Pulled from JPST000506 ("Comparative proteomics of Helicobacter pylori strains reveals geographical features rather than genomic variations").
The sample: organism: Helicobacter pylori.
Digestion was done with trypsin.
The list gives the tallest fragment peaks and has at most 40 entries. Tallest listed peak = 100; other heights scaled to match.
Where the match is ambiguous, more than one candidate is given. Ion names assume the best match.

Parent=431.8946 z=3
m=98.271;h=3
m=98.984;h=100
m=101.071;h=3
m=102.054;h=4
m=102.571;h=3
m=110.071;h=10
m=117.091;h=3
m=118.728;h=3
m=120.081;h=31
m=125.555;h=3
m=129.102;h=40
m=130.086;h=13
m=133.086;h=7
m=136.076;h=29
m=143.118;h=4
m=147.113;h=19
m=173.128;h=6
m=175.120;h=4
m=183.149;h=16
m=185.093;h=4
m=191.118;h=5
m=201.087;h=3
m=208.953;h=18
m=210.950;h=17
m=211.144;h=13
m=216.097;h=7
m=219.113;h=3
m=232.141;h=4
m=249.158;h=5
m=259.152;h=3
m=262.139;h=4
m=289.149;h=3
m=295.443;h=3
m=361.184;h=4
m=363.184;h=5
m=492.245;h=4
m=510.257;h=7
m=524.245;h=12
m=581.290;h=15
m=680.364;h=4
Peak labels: 147.113 [y1 +K]; 262.139 [y2 +D]; 363.184 [y3 +T]; 510.257 [y4 +F]; 581.290 [y5 +A]; 680.364 [y6 +V]; 216.097 [b2 +NT]; 129.102 [y1-H2O]; 130.086 [y1-NH3]; 492.245 [y4-H2O]; 289.149 [a3]; 120.081 [immonium F]
Assignment: NTTPSIVAFTDK (0.99)
PTMs: none
Precursor mass error: +0.6 ppm
Explained intensity: 34%
Protein match: Chaperone protein DnaK (dnaK, P55994)
Taxon: Helicobacter pylori
Stretches of unproven order: N1-T2, T3-I6